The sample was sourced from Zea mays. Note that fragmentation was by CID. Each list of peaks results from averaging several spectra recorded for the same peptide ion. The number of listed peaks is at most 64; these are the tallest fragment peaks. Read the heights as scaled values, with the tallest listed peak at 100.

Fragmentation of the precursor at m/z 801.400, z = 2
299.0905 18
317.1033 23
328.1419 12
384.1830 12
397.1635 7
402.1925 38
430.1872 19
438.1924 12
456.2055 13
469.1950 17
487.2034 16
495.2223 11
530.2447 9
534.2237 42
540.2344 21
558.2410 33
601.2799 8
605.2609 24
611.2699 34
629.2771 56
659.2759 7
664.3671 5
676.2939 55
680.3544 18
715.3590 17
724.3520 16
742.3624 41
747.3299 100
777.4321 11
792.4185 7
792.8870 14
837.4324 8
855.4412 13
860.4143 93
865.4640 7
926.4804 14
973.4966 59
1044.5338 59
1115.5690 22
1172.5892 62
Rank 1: DGSGLGAALIAAAHSQY
Certainty: 99%
Modified residues: none; Explained intensity: 88%; Bonds covered: 12 of 16
Interpreted peaks: y3 = 397.16, y4 = 534.22, y5 = 605.26, y6 = 676.29, y7 = 747.33, y8 = 860.41, y9 = 973.50, y10 = 1044.53, y11 = 1115.57, y12 = 1172.59, y15²⁺ = 715.36, b4 = 317.10, b5 = 430.19, b6 = 487.20, b7 = 558.24, b8 = 629.28, b9 = 742.36, b10 = 855.44, b11 = 926.48, y6-NH3 = 659.28, b4-H2O = 299.09, b6-H2O = 469.20, b7-H2O = 540.23, b8-H2O = 611.27, b9-H2O = 724.35, b10-H2O = 837.43, a5 = 402.19, a7 = 530.24, a8 = 601.28